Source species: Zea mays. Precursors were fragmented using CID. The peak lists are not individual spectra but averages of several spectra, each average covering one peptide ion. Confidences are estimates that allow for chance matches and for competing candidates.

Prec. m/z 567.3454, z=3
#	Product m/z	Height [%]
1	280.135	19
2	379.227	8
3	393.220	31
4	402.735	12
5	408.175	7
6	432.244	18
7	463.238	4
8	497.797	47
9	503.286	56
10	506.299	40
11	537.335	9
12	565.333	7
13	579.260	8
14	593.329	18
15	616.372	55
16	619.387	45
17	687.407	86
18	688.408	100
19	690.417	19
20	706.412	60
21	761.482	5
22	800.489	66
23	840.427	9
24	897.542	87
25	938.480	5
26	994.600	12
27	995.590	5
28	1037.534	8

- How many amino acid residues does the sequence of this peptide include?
  17 residues long.

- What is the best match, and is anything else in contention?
  1. AHALLLSPPLALAAVSR (0.99)

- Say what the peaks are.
  b(3): 280.135
internal-PPLA: 379.227
b(4): 393.220
y(4): 432.244
y(10)^2: 497.797
y(5): 503.286
b(5): 506.299
internal-PLALAA: 537.335
y(6): 616.372
b(6): 619.387
y(7): 687.407
b(7)-18: 688.408
b(7): 706.412
y(8): 800.489
y(9): 897.542
y(10): 994.600
b(10)-18: 995.590

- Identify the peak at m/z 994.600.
  The ion observed at m/z 994.600 is y(10). It represents the last 10 residues (PPLALAAVSR), charge 1+.

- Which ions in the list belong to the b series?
  b3, b4, b5, b6 and b7.

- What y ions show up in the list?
  y4, y5, y6, y7, y8, y9 and y10.